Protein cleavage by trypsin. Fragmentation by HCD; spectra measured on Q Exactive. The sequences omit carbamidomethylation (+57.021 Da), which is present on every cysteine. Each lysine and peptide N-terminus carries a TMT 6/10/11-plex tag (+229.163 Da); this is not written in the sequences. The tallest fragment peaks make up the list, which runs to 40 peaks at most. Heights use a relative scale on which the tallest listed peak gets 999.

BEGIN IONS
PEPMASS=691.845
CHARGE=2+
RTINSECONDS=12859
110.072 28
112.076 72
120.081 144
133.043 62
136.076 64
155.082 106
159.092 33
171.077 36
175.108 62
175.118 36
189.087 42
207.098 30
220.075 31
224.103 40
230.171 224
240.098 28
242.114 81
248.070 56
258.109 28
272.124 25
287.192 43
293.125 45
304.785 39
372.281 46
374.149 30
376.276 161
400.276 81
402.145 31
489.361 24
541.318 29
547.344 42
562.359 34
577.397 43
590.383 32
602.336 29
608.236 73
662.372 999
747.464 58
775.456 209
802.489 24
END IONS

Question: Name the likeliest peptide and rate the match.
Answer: GIFDIPGSCST
Estimated confidence: 0.99

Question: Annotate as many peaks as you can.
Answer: 120.08 [imm. F], 133.04 [imm. C(cam)], 155.08 [int. PG], 189.09 [y2-H2O], 207.10 [y2], 220.08 [int. SC-CO], 224.10 [int. PGS-H2O], 230.17 [tag ion], 242.11 [int. PGS], 248.07 [int. SC], 287.19 [b1], 372.28 [a2], 400.28 [b2], 402.15 [int. PGSC], 547.34 [b3], 608.24 [y6], 662.37 [b4], 747.46 [a5], 775.46 [b5]

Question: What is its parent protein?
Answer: Ependymin-related protein 4.9 (A0A411F673), residues 183 to 193.

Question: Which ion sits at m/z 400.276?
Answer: The annotation at m/z 400.276 is b2, which stands for the first 2 residues (GI), charge 1+.

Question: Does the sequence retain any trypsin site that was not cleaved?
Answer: The peptide contains none.

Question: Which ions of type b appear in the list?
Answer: b1, b2, b3, b4 and b5.